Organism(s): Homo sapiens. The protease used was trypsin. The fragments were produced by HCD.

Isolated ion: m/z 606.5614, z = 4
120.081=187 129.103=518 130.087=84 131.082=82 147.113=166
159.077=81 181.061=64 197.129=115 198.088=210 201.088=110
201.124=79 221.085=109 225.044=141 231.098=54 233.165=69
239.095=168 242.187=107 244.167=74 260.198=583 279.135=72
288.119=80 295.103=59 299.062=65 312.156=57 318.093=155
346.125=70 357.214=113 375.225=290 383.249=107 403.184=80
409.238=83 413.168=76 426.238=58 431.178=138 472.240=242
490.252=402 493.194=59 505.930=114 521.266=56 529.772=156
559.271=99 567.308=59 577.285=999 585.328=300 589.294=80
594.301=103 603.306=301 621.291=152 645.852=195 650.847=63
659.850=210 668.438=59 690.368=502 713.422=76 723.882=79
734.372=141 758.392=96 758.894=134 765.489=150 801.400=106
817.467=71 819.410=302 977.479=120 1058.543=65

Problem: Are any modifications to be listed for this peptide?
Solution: Yes, the peptide is modified: deamidation on N18.

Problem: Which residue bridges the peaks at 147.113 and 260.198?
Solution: Subtraction gives 113.085, which matches the residue mass of leucine or isoleucine (L/I) (113.084).

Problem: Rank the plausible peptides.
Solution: KVEDLKTEDFIQSAEISN(deam)DLK
Probability: 99%

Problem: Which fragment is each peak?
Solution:
120.081,imm. F
129.103,y_1-H2O
130.087,y_1-NH3
131.082,internal SA-CO
147.113,y_1
159.077,internal SA
201.088,internal AE
201.124,internal IS
231.098,internal TE
242.187,y_2-H2O
260.198,y_2
288.119,internal SAE
318.093,internal SN(deam)D
346.125,internal TED
357.214,b_3
375.225,y_3
431.178,internal ISN(deam)D
472.240,b_4
490.252,y_4
493.194,internal TEDF
521.266,b_9-NH3++
529.772,b_9++
559.271,y_5-H2O
567.308,b_5-H2O
577.285,y_5
585.328,b_5
594.301,b_10-H2O++
603.306,b_10++
650.847,b_11-H2O++
659.850,b_11++
690.368,y_6
713.422,b_6
723.882,b_12++
758.392,b_13-H2O++
758.894,b_13-H2O++ M+1
801.400,y_7-H2O
819.410,y_7
977.479,y_9
1058.543,b_9

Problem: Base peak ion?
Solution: m/z 577.285 is y_5: the last 5 residues (SNDLK), charge 1+.

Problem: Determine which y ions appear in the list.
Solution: y1, y2, y3, y4, y5, y6, y7 and y9.